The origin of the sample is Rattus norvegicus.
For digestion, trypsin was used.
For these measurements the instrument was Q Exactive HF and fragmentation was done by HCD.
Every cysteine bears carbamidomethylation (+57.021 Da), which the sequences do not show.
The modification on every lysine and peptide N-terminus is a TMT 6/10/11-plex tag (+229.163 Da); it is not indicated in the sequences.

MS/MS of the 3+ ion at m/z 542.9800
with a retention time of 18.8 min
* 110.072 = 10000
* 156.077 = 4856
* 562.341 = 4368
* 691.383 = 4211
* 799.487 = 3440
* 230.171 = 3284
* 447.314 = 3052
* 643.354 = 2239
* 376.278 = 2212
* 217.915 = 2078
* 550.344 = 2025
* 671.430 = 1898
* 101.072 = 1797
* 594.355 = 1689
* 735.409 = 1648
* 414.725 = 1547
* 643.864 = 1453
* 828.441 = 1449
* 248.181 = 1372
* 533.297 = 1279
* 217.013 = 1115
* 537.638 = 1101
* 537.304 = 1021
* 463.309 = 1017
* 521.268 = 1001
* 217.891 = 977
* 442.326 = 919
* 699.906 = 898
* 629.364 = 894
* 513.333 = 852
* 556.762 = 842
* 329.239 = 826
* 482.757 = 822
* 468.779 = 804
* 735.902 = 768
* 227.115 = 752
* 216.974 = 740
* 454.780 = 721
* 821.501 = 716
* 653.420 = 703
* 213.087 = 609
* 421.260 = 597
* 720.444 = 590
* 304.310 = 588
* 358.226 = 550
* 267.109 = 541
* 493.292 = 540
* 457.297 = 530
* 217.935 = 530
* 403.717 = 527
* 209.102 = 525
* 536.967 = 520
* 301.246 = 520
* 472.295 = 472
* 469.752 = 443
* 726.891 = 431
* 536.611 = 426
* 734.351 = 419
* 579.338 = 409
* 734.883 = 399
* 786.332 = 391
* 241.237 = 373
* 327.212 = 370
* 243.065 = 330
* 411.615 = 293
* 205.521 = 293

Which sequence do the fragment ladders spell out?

The precursor has m/z 542.9800 and charge 3+, which gives a neutral mass of 1625.918 Da.

Beginning at water plus a proton (19.018), read the y ions from the C-terminus:
y1 376.278: +357.260 = K(+229.16)
y2 447.314: +71.036 = A
y3 562.341: +115.027 = D
y4 691.383: +129.042 = E
y5 828.441: +137.058 = H
End of the y ladder to MH+: 798.48 = an open gap

The b ladder begins at 1.007 (a proton) and is read from the N-terminus:
b1 329.239: +328.232 = V with the terminal +229.16
b2 442.326: +113.087 = L/I
b4 671.430: +229.104 = a gap consistent with Q + T
b5 799.487: +128.057 = Q

That gives VL(229.104 Da)QHEDAK; these steps do not settle the rest. Mass does not tell L from I, so L stands for either.

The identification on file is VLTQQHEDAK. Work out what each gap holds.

229.104 = TQ (calculated 229.106)
Whole peptide: calculated 1625.914 Da, measured 1625.918.

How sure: 0.99
Ions assigned:
m/z 110.07: H immonium
m/z 562.34: y3
m/z 691.38: y4
m/z 799.49: b5
m/z 230.17: cleaved tag
m/z 447.31: y2
m/z 376.28: y1
m/z 671.43: b4
m/z 101.07: Q immonium
m/z 414.73: y5²⁺
m/z 828.44: y5
m/z 533.30: b7²⁺
m/z 537.64: prec-NH3³⁺ iso1
m/z 537.30: prec-NH3³⁺
m/z 442.33: b2
m/z 329.24: b1
m/z 468.78: b6²⁺
m/z 653.42: b4-H2O
m/z 267.11: HE internal
m/z 301.25: a1
m/z 469.75: y6-H2O²⁺